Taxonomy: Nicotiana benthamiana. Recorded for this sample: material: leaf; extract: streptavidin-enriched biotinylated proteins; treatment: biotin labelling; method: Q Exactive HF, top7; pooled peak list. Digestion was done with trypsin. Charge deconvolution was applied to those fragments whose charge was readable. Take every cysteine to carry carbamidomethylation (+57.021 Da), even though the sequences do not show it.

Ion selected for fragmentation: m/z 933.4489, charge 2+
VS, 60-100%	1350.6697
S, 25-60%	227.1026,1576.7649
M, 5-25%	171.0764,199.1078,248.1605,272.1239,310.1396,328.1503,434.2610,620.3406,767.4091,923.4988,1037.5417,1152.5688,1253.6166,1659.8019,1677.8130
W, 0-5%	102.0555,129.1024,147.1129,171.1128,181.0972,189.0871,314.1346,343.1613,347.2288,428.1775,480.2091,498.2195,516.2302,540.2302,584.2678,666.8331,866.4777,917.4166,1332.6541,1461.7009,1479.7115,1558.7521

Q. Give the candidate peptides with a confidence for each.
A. TSTPEPTDNGVFWSVTK
Confidence: 99%

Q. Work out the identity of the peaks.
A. 102.0555 = E immonium | 129.1024 = y1-H2O | 147.1129 = y1 | 171.0764 = b2-H2O | 171.1128 = int. TP-CO | 181.0972 = int. TP-H2O | 189.0871 = b2 | 199.1078 = int. TP | 227.1026 = int. PE | 248.1605 = y2 | 272.1239 = b3-H2O | 310.1396 = int. TPE-H2O | 314.1346 = int. PTD | 328.1503 = int. TPE | 347.2288 = y3 | 428.1775 = int. PTDN | 434.2610 = y4 | 498.2195 = b5-H2O | 516.2302 = b5 | 540.2302 = int. PEPTD | 584.2678 = int. PTDNGV | 620.3406 = y5 | 666.8331 = y12-H2O(2+) | 767.4091 = y6 | 866.4777 = y7 | 923.4988 = y8 | 1037.5417 = y9 | 1152.5688 = y10 | 1253.6166 = y11 | 1332.6541 = y12-H2O | 1350.6697 = y12 | 1461.7009 = y13-H2O | 1479.7115 = y13 | 1558.7521 = y14-H2O | 1576.7649 = y14 | 1659.8019 = y15-H2O | 1677.8130 = y15

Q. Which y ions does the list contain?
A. y1, y2, y3, y4, y5, y6, y7, y8, y9, y10, y11, y12, y13, y14 and y15.

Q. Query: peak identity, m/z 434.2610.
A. m/z 434.2610 is y4: the last 4 residues (SVTK), charge 1+.